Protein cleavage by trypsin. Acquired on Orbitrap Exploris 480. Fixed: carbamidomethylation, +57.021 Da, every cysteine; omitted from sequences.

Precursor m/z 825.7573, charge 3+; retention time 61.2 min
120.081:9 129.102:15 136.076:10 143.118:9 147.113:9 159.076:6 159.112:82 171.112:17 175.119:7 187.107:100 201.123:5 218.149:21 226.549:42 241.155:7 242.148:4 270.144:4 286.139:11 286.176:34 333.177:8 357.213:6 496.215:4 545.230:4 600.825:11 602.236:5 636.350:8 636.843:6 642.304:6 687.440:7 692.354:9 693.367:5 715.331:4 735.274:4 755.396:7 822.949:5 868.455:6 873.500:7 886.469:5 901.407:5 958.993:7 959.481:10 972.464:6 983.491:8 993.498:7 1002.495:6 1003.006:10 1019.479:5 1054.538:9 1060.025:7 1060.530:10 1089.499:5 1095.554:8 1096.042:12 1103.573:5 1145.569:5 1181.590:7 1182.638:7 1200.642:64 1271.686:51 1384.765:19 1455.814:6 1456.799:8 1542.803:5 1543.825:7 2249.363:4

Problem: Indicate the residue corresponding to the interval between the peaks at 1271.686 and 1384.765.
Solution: The spacing of 113.079 matches leucine or isoleucine (L/I), whose residue mass is 113.084.

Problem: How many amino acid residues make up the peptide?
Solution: 25 amino acid residues.

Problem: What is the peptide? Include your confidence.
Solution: {"SVVADSGDTTSAIAPTEADKLIDAK": "99%"}

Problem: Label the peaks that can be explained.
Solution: y1 (147.113) | y2 (218.149) | y3 (333.177) | y6 (687.440) | y8 (873.500) | y11 (1200.642) | y11++ (600.825) | y12 (1271.686) | y12++ (636.350) | y13 (1384.765) | y14 (1455.814) | y19++ (958.993) | y20++ (1002.495) | y21++ (1060.025) | y22++ (1095.554) | b2 (187.107) | b3 (286.176) | b4 (357.213) | y1-H2O (129.102) | y2-NH3 (201.123) | y11-H2O (1182.638) | y20-H2O++ (993.498) | a2 (159.112) | internal-VA-CO (143.118) | internal-SA (159.076) | internal-VA (171.112) | internal-APT (270.144) | internal-VAD (286.139) | y21++ 13C (1060.530)

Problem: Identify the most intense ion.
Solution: The ion b2 gives the peak at m/z 187.107; it corresponds to the first 2 residues (SV), charge 1+.

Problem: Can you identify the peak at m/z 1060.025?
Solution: The ion at m/z 1060.025 is y21++, corresponding to the last 21 residues (DSGDTTSAIAPTEADKLIDAK), charge 2+.

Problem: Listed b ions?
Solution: b2, b3 and b4.

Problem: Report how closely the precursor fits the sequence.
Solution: A theoretical m/z of 825.7535 puts the error at +4.6 ppm.